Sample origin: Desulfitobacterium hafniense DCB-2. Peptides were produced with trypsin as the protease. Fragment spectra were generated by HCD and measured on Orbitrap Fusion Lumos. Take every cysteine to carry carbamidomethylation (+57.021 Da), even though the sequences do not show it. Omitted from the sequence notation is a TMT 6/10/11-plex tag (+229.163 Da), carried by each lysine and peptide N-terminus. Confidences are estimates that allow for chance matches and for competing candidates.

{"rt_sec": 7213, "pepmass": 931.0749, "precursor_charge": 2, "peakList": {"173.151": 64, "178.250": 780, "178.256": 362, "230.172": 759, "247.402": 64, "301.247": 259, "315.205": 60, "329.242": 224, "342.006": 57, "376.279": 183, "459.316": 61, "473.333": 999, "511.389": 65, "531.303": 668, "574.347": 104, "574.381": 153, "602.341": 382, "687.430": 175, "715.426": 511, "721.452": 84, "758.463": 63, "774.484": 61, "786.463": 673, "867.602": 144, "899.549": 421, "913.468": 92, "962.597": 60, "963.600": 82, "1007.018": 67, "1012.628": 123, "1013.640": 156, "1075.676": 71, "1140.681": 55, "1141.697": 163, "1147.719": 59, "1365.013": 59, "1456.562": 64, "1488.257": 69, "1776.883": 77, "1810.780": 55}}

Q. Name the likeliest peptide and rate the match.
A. VSDALAILQFTPK [0.99]

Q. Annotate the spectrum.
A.
| m/z | ion |
|---|---|
| 473.333 | y2+ |
| 230.172 | cleaved tag |
| 786.463 | b6+ |
| 531.303 | b3+ |
| 715.426 | b5+ |
| 899.549 | b7+ |
| 602.341 | b4+ |
| 301.247 | a1+ |
| 329.242 | b1+ |
| 376.279 | y1+ |
| 687.430 | a5+ |
| 1013.640 | b8+ M+1 |
| 574.381 | y3+ |
| 1012.628 | b8+ |
| 574.347 | a4+ |
| 721.452 | y4+ |
| 1075.676 | y7+ |
| 758.463 | a6+ |
| 962.597 | y6+ |

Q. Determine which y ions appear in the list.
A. y1, y2, y3, y4, y6 and y7.

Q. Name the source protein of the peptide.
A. Large ribosomal subunit protein uL22 (rplV, B8G1X1), residues 30 to 42.